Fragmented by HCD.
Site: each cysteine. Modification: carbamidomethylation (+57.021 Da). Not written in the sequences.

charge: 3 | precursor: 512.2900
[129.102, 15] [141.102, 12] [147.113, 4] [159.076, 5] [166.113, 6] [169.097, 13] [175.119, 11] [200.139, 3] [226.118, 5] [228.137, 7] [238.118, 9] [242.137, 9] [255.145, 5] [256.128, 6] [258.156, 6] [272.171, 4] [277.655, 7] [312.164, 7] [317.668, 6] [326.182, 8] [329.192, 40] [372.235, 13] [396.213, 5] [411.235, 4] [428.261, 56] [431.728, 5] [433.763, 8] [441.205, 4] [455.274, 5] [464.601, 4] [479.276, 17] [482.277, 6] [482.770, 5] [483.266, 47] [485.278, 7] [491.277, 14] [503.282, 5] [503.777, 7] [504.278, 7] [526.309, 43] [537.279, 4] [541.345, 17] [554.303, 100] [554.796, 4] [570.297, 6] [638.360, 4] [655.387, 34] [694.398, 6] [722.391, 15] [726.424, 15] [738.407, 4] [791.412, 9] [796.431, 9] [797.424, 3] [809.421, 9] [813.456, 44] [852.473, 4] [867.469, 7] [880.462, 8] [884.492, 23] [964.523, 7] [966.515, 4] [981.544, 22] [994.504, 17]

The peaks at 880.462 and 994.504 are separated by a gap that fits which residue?
They sit 114.042 apart, and that matches asparagine (N) (residue mass 114.043).

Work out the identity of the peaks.
175.119 -> y1+ | 272.171 -> y2+ | 329.192 -> y3+ | 428.261 -> y4+ | 541.345 -> y5+ | 655.387 -> y6+ | 726.424 -> y7+ | 813.456 -> y8+ | 884.492 -> y9+ | 981.544 -> y10+ | 491.277 -> y10++ | 258.156 -> b2+ | 483.266 -> b4+ | 242.137 -> b4++ | 554.303 -> b5+ | 277.655 -> b5++ | 326.182 -> b6++ | 722.391 -> b7+ | 809.421 -> b8+ | 880.462 -> b9+ | 994.504 -> b10+ | 255.145 -> y2-NH3+ | 312.164 -> y3-NH3+ | 411.235 -> y4-NH3+ | 638.360 -> y6-NH3+ | 796.431 -> y8-NH3+ | 867.469 -> y9-NH3+ | 964.523 -> y10-NH3+ | 537.279 -> b5-NH3+ | 317.668 -> b6-NH3++ | 791.412 -> b8-H2O+ | 396.213 -> b8-H2O++ | 431.728 -> b9-H2O++ | 455.274 -> a4+ | 526.309 -> a5+ | 694.398 -> a7+ | 852.473 -> a9+ | 966.515 -> a10+ | 141.102 -> internal AP-CO | 159.076 -> internal AS | 169.097 -> internal AP | 226.118 -> internal PQ | 238.118 -> internal PAS-H2O | 256.128 -> internal PAS | 441.205 -> internal PASAN

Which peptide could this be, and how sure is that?
RTPQAPASANLVGPR (fairly confident, 90%)

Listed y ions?
y1, y2, y3, y4, y5, y6, y7, y8, y9 and y10.

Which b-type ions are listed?
b2, b4, b5, b6, b7, b8, b9 and b10.

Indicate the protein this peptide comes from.
Serine/arginine repetitive matrix protein 2 (SRRM2, Q9UQ35), residues 2328 to 2342.

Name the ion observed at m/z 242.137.
For m/z 242.137, the assignment is b4++: the first 4 residues (RTPQ), charge 2+.